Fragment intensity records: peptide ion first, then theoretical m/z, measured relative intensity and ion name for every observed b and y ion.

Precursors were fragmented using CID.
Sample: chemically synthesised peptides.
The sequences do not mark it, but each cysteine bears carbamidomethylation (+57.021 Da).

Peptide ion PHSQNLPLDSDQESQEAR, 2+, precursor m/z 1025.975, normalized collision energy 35
322.1510 1 b3
375.1987 1 y3
450.2096 3 b4
503.2572 2 y4
525.2283 1 y9++
545.2698 1 b10++
564.2525 5 b5
590.2892 12 y5
639.2839 1 y11++
677.3365 36 b6
687.8102 1 y12++
719.3318 3 y6
744.3522 1 y13++
774.3893 1 b7
774.8499 1 b14++
801.3737 1 y14++
838.8792 1 b15++
847.3904 26 y7
887.4734 8 b8
903.4005 1 b16++
908.9190 6 y16++
938.9190 1 b17++
962.4174 16 y8
977.4485 15 y17++
1002.5003 33 b9
1049.4495 51 y9
1089.5323 2 b10
1164.4763 12 y10
1204.5593 17 b11
1277.5604 2 y11
1332.6179 2 b12
1374.6132 100 y12
1461.6605 5 b13
1487.6973 8 y13
1548.6925 1 b14
1601.7401 4 y14
1676.7511 1 b15
1729.7987 2 y15
1805.7937 1 b16
1816.8308 11 y16
1876.8308 1 b17

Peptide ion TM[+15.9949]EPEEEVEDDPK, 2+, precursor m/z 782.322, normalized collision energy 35
244.1656 13 y2
249.0903 11 b2
359.1925 5 y3
378.1329 23 b3
416.1902 1 y7++
474.2195 4 y4
475.1857 1 b4
480.7115 1 y8++
593.7592 5 y10++
603.2620 14 y5
604.2283 7 b5
658.2805 5 y11++
702.3304 12 y6
731.7982 3 y12++
733.2709 7 b6
831.3730 10 y7
862.3135 5 b7
960.4156 7 y8
961.3819 11 b8
1089.4583 4 y9
1090.4244 6 b9
1186.5110 100 y10
1205.4514 10 b10
1315.5536 40 y11
1320.4784 36 b11
1417.5311 1 b12
1462.5890 1 y12

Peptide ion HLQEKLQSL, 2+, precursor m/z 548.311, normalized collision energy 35
219.1339 11 y2
251.1503 98 b2
254.6293 1 b4++
318.6768 2 b5++
347.1925 9 y3
375.2189 5 b6++
379.2088 11 b3
423.2400 2 y7++
439.2481 26 b7++
460.2766 12 y4
479.7820 8 y8++
482.7642 40 b8++
508.2514 35 b4
588.3715 13 y5
636.3464 18 b5
717.4141 29 y6
749.4304 19 b6
845.4727 100 y7
877.4890 17 b7
958.5568 33 y8
964.5211 1 b8

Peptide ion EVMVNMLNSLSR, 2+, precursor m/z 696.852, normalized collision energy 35
229.1183 6 b2
262.1510 16 y2
345.2007 4 y6++
360.1588 12 b3
375.2350 6 y3
459.2272 10 b4
462.2671 23 y4
467.7424 1 y8++
517.2766 7 y9++
573.2701 7 b5
576.3100 46 y5
582.7968 39 y10++
632.3311 3 y11++
689.3940 42 y6
704.3106 3 b6
817.3947 10 b7
820.4346 30 y7
931.4376 6 b8
934.4775 100 y8
1018.4696 3 b9
1033.5459 26 y9
1131.5537 8 b10
1164.5864 20 y10
1218.5857 4 b11
1263.6548 1 y11

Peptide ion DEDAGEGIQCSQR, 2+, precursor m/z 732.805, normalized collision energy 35
245.0768 5 b2
303.1775 5 y2
360.1038 15 b3
390.2096 17 y3
396.1951 1 y6++
431.1409 13 b4
488.1623 6 b5
489.2271 2 y8++
517.7378 5 y9++
550.2402 49 y4
553.2564 15 y10++
610.7698 27 y11++
617.2050 35 b6
674.2264 9 b7
675.2911 4 y12++
678.2988 100 y5
787.3104 51 b8
791.3829 12 y6
848.4043 90 y7
915.3690 24 b9
977.4469 15 y8
1034.4684 51 y9
1075.3997 13 b10
1105.5055 10 y10
1162.4318 4 b11
1220.5325 5 y11
1290.4902 6 b12

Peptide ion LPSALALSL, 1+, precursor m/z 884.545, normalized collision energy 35
298.1761 3 b3
332.2180 1 y3
369.2133 15 b4
403.2551 1 y4
482.2973 18 b5
516.3392 3 y5
553.3344 79 b6
587.3763 2 y6
666.4185 100 b7
674.4083 1 y7
753.4505 35 b8
771.4611 7 y8

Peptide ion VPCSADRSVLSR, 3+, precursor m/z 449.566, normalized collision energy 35
131.5791 1 y2++
175.1190 1 y1
188.1212 1 y3++
197.1284 1 b2
262.1510 1 y2
357.1591 1 b3
359.2219 3 y6++
375.2350 2 y3
393.6818 1 b7++
416.7354 100 y7++
437.1978 2 b8++
444.1911 2 b4
474.3035 1 y4
486.7320 1 b9++
495.7700 5 y9++
515.2283 1 b5
543.2740 1 b10++
561.3355 1 y5
575.7853 26 y10++
586.7900 1 b11++
624.3117 29 y11++
630.2552 1 b6
717.4366 1 y6
786.3563 1 b7
832.4636 1 y7
873.3883 1 b8
903.5007 1 y8
972.4567 1 b9

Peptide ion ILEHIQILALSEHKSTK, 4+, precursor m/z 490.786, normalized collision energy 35
147.1128 1 y1
155.1007 1 y4+++
168.0999 1 y3++
200.7870 1 y5+++
227.1754 8 b2
232.1474 1 y4++
243.8012 1 y6+++
247.1421 1 b4++
248.1605 1 y2
300.6768 2 y5++
303.6841 1 b5++
310.5065 1 y8+++
334.1856 1 y9+++
335.1925 2 y3
356.2180 1 b3
365.1981 1 y6++
367.7134 3 b6++
371.8803 3 y10+++
408.7141 3 y7++
409.5750 2 y11+++
424.2554 3 b7++
452.2611 2 y12+++
463.2875 4 y4
465.2562 7 y8++
480.7975 2 b8++
493.2769 1 b4
500.7747 14 y9++
516.3160 2 b9++
535.6422 10 y14+++
542.6506 1 b14+++
557.3168 15 y10++
572.8581 86 b10++
578.6563 100 y15+++
600.3464 2 y5
605.3439 5 b16+++
606.3610 3 b5
613.8588 13 y11++
616.3741 100 b11++
677.8881 5 y12++
729.3890 1 y6
734.4196 10 b6
734.4301 10 y13++
802.9596 3 y14++
813.4723 1 b14++
816.4210 1 y7
847.5036 5 b7
856.9883 1 b15++
867.4809 1 y15++
907.5121 1 b16++
924.0229 1 y16++
929.5051 1 y8
960.5877 1 b8
1000.5422 1 y9
1031.6248 1 b9
1226.7103 1 y11

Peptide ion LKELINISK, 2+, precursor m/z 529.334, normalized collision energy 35
231.1396 1 y4++
234.1448 4 y2
242.1863 17 b2
287.6816 1 y5++
299.2021 1 b5++
344.2236 1 y6++
347.2289 2 y3
356.2236 1 b6++
371.2289 12 b3
412.7657 1 b7++
456.2816 1 b8++
461.2718 12 y4
472.7924 32 y8++
484.3130 6 b4
574.3559 16 y5
597.3970 7 b5
687.4399 27 y6
711.4399 2 b6
816.4825 100 y7
824.5240 5 b7
911.5560 4 b8
944.5775 1 y8